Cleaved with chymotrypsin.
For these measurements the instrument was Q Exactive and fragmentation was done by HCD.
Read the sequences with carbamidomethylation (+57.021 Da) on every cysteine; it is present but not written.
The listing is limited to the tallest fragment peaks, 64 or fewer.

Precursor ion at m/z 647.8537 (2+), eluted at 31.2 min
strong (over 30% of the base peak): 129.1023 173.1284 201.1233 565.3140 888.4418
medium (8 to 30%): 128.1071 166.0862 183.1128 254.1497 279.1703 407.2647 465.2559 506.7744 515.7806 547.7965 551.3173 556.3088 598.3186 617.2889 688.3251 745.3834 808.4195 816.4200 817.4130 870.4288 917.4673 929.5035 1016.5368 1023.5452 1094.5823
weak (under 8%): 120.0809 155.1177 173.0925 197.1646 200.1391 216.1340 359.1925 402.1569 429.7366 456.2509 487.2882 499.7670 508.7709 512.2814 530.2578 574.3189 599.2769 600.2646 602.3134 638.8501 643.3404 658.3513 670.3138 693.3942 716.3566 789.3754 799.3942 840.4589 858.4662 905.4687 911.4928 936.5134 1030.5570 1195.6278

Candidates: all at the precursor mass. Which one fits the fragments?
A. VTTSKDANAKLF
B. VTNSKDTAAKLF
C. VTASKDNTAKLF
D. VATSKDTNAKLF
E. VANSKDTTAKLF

It's C: VTASKDNTAKLF.

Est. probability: 0.99
Identified fragments: 120.0809 is imm F, 166.0862 is y1, 173.0925 is internal-TA, 173.1284 is a2, 183.1128 is b2-H2O, 200.1391 is internal-AK, 201.1233 is b2, 216.1340 is internal-SK, 254.1497 is b3-H2O, 279.1703 is y2, 359.1925 is b4, 407.2647 is y3, 487.2882 is b5, 499.7670 is b10-H2O(2+), 508.7709 is b10(2+), 512.2814 is y9(2+), 547.7965 is y10(2+), 556.3088 is b11-H2O(2+), 565.3140 is b11(2+), 574.3189 is a6, 598.3186 is y11(2+), 602.3134 is b6, 638.8501 is p-H2O(2+), 693.3942 is y6, 716.3566 is b7, 799.3942 is b8-H2O, 808.4195 is y7, 870.4288 is b9-H2O, 888.4418 is b9, 936.5134 is y8, 1016.5368 is b10, 1023.5452 is y9, 1094.5823 is y10, 1195.6278 is y11